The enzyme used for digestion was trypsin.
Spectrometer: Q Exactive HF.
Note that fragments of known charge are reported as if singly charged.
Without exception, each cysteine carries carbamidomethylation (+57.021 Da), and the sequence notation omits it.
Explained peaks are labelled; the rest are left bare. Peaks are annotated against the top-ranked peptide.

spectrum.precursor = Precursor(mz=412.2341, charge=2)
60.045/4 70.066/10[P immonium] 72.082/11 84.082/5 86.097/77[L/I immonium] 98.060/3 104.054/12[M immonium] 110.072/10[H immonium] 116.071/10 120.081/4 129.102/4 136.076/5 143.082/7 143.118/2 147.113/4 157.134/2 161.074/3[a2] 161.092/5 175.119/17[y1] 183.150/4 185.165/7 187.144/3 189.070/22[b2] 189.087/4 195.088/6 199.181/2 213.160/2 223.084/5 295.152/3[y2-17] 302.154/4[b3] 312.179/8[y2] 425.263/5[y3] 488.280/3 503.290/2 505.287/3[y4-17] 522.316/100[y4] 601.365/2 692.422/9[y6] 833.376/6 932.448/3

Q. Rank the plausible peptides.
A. MGIPLHR (0.99)

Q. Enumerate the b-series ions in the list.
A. b2 and b3.

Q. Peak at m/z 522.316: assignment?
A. At m/z 522.316: y4, corresponding to the last 4 residues (PLHR), charge 1+.

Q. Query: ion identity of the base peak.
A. m/z 522.316 represents y4, namely the last 4 residues (PLHR), charge 1+.

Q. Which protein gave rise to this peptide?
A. Biotin carboxylase (SMACR_09567, A0A8S8ZG96), residues 400 to 406.